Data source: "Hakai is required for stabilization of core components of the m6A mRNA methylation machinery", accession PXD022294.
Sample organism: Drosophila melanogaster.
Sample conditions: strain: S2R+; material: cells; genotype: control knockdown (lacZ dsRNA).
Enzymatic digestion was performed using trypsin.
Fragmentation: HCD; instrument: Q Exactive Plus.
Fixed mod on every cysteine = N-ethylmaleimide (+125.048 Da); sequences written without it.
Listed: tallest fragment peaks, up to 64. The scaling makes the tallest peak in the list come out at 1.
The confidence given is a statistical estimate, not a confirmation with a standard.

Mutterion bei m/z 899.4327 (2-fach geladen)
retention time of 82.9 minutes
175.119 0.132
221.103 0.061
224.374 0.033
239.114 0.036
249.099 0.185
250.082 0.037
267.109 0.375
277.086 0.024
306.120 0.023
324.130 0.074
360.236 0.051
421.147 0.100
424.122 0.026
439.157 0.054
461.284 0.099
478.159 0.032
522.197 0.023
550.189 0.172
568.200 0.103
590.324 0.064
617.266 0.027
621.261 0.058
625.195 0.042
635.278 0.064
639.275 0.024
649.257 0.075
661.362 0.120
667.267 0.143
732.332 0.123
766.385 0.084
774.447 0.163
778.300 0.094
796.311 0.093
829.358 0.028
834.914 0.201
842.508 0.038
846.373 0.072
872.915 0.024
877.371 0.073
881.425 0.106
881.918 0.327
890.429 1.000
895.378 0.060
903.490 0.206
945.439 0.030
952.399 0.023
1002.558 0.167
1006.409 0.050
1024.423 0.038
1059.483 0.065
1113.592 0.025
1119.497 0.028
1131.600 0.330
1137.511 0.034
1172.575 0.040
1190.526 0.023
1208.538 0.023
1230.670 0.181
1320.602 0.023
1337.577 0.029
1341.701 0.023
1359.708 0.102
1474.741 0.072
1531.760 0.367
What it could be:
  EHGDEVEVELAETGKR: 0.99
Mods: none
Mass error: -1.8 ppm
Bond coverage: 14 of 15
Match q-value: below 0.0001
Order not shown by the fragments: G14-K15
Identified fragments:
y1+	175.12
a2+	239.11
b2-H2O+	249.10
b2+	267.11
b3-H2O+	306.12
b3+	324.13
y3+	360.24
b4-H2O+	421.15
b4+	439.16
y4+	461.28
b5-H2O+	550.19
b5+	568.20
y5+	590.32
a6+	639.28
b6-H2O+	649.26
y6+	661.36
b6+	667.27
y14++	766.39
y7+	774.45
b7-H2O+	778.30
b7+	796.31
y15++	834.91
b8-H2O+	877.37
precursor-H2O++	890.43
b8+	895.38
y8+	903.49
y9+	1002.56
b9-H2O+	1006.41
b9+	1024.42
y10-H2O+	1113.59
b10-H2O+	1119.50
y10+	1131.60
b10+	1137.51
b11-H2O+	1190.53
b11+	1208.54
y11+	1230.67
b12+	1337.58
y12-H2O+	1341.70
y12+	1359.71
y13+	1474.74
y14+	1531.76